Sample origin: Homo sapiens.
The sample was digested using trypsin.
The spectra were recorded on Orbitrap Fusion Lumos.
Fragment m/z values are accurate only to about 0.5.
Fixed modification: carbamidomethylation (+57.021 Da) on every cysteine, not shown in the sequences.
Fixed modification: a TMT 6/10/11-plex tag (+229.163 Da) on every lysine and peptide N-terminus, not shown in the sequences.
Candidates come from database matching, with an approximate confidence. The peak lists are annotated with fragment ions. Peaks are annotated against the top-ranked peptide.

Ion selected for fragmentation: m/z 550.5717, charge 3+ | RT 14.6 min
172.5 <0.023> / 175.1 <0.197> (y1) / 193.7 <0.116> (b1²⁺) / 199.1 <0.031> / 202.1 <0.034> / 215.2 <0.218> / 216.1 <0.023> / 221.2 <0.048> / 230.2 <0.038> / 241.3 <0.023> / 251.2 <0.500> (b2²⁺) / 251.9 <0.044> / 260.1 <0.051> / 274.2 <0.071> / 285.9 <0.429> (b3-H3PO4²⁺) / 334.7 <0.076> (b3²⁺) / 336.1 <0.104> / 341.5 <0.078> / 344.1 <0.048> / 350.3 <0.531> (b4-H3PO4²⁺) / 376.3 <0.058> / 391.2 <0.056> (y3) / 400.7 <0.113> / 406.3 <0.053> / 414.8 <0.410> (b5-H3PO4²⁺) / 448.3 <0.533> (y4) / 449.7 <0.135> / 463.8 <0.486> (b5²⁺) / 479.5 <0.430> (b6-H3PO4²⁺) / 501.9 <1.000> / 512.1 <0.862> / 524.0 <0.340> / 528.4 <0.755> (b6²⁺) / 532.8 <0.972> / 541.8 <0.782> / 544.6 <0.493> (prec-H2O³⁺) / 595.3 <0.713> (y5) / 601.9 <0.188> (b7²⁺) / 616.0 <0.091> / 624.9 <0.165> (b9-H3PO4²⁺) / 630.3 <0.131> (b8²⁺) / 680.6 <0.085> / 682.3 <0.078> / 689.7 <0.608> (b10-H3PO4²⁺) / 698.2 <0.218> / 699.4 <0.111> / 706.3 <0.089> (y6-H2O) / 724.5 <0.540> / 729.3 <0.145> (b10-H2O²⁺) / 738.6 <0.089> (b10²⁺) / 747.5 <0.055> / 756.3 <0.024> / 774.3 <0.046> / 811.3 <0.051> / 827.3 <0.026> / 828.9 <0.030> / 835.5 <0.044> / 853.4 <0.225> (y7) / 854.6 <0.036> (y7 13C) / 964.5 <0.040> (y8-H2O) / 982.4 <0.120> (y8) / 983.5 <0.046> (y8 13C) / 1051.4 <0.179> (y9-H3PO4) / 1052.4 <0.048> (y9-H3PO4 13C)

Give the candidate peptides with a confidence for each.
RDS[Phospho]EEEFGSER
Reliability: 99%

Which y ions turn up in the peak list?
y1, y3, y4, y5, y7 and y8.

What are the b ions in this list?
b1, b2, b3, b5, b6, b7, b8 and b10.

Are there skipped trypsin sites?
The count is 1, after R1.